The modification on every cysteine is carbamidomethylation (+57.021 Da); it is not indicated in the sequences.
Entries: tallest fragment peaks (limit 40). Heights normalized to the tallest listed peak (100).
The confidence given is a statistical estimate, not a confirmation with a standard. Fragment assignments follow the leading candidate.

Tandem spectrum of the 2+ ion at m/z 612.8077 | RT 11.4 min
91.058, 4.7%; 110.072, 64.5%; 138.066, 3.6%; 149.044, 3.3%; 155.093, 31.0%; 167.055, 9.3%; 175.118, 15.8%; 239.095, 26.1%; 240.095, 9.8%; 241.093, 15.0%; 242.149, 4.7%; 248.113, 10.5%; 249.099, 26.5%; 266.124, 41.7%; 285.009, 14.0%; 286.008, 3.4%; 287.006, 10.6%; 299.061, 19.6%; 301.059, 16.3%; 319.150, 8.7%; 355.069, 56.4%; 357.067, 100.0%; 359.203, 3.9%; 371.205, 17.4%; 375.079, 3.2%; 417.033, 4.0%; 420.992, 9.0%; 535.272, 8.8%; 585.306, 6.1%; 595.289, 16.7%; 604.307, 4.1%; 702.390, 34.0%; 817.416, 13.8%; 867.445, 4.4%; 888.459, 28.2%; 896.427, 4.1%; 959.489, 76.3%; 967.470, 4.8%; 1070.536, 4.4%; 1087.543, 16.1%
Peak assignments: 110.072 = Imm-H | 175.118 = y1 | 242.149 = internal-QL | 248.113 = b2-18 | 249.099 = b2-17 | 266.124 = b2 | 319.150 = b3-18 | 535.272 = y11-18^2+ | 702.390 = y7 | 817.416 = y8 | 888.459 = y9 | 959.489 = y10 | 1087.543 = y11
Possible identities:
- HQAADGSAAQLR (0.99)
Calculated mass: 1223.6007 Da; Explained intensity: 46%; Backbone bonds with an ion: 6 of 11; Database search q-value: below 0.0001; From protein: MinD-like ATPase involved in chromosome partitioning or flagellar assembly (FRAAL0040, Q0RUL6); Residues: 621-632; Stretches of unproven order: G6-L11

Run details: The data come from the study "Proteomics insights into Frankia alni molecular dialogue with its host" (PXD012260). The sample was taken from Frankia alni ACN14a. The sample: strain: ACN14a. The enzyme used for digestion was trypsin. Mass spectrometer: Q Exactive.